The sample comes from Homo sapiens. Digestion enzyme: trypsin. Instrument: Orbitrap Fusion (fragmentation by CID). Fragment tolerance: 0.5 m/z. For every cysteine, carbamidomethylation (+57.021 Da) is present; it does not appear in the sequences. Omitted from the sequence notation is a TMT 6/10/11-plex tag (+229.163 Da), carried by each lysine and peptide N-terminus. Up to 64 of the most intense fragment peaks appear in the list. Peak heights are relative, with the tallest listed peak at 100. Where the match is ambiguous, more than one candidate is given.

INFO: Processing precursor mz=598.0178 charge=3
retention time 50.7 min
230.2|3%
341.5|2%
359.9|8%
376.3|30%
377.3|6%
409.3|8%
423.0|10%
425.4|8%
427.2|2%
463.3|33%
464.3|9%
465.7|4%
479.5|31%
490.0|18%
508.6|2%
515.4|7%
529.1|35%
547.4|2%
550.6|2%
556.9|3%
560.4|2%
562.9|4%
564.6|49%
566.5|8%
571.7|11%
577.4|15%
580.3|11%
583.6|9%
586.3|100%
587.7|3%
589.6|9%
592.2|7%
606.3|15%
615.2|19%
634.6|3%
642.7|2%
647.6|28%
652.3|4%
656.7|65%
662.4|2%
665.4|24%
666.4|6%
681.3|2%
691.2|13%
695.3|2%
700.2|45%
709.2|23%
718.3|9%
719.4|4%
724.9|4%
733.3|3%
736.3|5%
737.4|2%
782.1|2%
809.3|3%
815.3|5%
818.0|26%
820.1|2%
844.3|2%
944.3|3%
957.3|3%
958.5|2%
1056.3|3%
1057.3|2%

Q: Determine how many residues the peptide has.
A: It contains 12 residues.

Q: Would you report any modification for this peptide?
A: No, none to report.

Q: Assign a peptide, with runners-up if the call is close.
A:
- HSNLYLVATTSK (prob. 0.99)

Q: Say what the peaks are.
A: b4++ at 341.5, y1 at 376.3, y1 iso1 at 377.3, y6-H2O++ at 409.3, b5++ at 423.0, y2 at 463.3, y2 iso1 at 464.3, b6++ at 479.5, b7++ at 529.1, b8++ or y3 at 564.6, parent-H2O+++ at 592.2, b9-H2O++ or b9-NH3++ at 606.3, b9++ at 615.2, b10-H2O++ at 656.7, y4 or b10++ at 665.4, b11-H2O++ at 700.2, b11++ at 709.2, y5-H2O at 718.3, y5 at 736.3, y5 iso1 at 737.4, b5 at 844.3

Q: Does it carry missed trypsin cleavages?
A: None present.

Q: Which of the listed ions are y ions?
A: y1, y2 and y5.